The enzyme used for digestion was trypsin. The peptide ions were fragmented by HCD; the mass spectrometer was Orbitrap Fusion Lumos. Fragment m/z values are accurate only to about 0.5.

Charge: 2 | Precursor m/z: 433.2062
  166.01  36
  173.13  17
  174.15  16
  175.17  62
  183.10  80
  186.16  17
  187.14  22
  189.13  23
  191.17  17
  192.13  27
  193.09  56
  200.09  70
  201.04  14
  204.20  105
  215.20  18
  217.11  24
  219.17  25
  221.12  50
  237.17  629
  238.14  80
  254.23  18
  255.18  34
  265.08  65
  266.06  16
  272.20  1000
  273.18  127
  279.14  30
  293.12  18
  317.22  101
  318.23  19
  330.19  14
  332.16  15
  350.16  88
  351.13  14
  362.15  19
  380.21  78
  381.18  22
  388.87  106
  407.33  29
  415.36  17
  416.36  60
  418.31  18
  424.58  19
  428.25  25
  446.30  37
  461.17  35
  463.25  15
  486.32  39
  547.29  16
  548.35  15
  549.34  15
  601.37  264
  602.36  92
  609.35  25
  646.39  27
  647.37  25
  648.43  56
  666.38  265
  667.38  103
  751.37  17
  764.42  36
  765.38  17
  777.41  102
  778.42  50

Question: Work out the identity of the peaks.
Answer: 175.17 (y1); 237.17 (a2); 255.18 (y2-NH3); 265.08 (b2); 272.20 (y2); 380.21 (b3); 381.18 (b3 iso1); 461.17 (b4-H2O); 486.32 (y4); 601.37 (y5); 602.36 (y5 iso1); 764.42 (y6); 765.38 (y6 iso1)

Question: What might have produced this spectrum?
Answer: TYDVDPR, probability 95%

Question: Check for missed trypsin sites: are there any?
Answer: It has none.